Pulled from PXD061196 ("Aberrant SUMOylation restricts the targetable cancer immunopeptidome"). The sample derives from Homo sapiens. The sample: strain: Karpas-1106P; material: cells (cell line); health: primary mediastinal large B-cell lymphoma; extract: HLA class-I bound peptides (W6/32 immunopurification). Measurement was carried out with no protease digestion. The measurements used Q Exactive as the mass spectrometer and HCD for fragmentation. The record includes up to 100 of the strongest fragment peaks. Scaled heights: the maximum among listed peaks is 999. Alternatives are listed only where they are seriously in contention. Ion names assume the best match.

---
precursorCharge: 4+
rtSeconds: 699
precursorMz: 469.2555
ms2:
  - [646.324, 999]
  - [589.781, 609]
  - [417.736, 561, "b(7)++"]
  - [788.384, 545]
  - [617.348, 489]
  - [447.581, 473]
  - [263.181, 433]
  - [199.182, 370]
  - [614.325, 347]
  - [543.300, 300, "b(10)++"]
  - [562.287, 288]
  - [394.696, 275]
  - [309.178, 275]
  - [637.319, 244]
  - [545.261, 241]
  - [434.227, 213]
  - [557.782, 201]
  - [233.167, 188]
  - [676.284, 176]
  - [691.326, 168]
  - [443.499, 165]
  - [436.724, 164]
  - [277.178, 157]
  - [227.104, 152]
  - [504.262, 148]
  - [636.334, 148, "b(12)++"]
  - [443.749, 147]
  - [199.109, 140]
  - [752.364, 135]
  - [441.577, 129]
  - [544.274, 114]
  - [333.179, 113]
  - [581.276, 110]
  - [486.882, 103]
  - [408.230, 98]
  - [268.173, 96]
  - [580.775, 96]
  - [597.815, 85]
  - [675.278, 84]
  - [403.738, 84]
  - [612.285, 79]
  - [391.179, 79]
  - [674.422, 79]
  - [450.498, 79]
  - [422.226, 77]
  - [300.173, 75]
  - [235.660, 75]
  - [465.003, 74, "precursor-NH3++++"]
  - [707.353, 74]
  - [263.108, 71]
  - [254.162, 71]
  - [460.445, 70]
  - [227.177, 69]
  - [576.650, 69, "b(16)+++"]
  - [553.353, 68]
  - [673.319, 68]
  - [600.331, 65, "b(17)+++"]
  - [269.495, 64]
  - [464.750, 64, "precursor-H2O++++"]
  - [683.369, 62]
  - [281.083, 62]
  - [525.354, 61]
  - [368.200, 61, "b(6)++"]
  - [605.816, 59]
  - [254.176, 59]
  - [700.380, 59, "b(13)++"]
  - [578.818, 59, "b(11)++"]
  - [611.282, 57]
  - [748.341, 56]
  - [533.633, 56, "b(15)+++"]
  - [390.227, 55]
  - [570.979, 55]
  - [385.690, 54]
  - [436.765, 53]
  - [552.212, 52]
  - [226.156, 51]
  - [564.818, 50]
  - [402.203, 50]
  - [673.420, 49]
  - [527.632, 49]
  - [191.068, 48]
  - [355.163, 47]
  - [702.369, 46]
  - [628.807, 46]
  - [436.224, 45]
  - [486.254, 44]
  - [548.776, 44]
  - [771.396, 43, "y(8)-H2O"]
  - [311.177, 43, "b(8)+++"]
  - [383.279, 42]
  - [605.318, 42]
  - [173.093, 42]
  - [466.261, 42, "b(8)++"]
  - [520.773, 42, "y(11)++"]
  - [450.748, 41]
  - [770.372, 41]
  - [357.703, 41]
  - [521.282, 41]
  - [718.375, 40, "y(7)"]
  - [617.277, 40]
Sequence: TYRRSAVPPGADKKAEAG (0.90)
Modified residues: none | Matched intensity: 13% | Bonds covered: 10 of 17 | Source protein: Small ribosomal subunit protein eS10 (RPS10, P46783) | Species: Homo sapiens | Precursor neutral mass: 1872.993 Da | Stretches of unproven order: T1-A6, P9-G10, K14-A15